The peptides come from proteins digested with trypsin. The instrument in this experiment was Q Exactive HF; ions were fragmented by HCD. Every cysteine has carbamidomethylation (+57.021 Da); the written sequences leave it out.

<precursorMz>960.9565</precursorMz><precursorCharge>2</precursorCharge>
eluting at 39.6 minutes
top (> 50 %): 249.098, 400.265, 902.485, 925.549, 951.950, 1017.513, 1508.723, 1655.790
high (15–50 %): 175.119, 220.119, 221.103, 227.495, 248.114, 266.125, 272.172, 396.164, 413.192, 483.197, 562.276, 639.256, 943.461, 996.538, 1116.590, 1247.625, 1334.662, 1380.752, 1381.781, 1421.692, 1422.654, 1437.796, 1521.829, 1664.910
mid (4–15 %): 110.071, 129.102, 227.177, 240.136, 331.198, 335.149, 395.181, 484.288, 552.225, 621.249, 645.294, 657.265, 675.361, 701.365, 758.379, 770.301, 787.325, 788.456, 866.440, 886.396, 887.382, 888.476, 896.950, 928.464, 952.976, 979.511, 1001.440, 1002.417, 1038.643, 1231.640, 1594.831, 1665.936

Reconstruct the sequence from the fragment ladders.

The neutral mass calculated from the precursor m/z 960.9565 and charge 2+ is 1919.898 Da.

Stepping through the y ions from the C-terminus, beginning from water plus a proton (19.018):
y1 175.119: +156.101 = R
y2 335.149: +160.030 = C(+57.02)
y4 562.276: +227.127 = a gap consistent with A + R, or L/I + N, or Q + V
y5 675.361: +113.085 = L/I
y6 788.456: +113.095 = L/I
y7 902.485: +114.029 = N
y8 1017.513: +115.028 = maybe D
y9 1116.590: +99.077 = V
y10 1247.625: +131.035 = M
y11 1334.662: +87.037 = S
y12 1421.692: +87.030 = S
y13 1508.723: +87.031 = S
y14 1655.790: +147.067 = F
MH+ exceeds the last y ion by 265.12, corresponding to a gap consistent with H + Q

Starting from a proton (1.007), the b series reads from the N-terminus:
b2 266.125: +265.118 = a gap consistent with H + Q
b3 413.192: +147.067 = F

Partial sequence: [265.118 Da]FSSSMV[115.028 Da]NLL[227.127 Da]CR. Read L as L or I.

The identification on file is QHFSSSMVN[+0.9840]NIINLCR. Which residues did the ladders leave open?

QH weighs 265.117, for the gap of 265.118.
N[+0.9840] weighs 115.027, for the gap of 115.028.
NL weighs 227.127, for the gap of 227.127.
Calculated mass 1919.898 Da; observed 1919.898 Da.

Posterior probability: 98%
Interpreted peaks:
mz,ion
110.071,Imm-H
175.119,y1
227.177,internal II
248.114,b2-H2O
249.098,b2-NH3
266.125,b2
335.149,y2
395.181,b3-H2O
396.164,b3-NH3
413.192,b3
483.197,b4-NH3
562.276,y4
657.265,b6-NH3
675.361,y5
787.325,b7-H2O
788.456,y6
886.396,b8-H2O
887.382,b8-NH3
902.485,y7
951.950,parent-H2O(2+)
1017.513,y8
1116.590,y9
1247.625,y10
1334.662,y11
1421.692,y12
1508.723,y13
1655.790,y14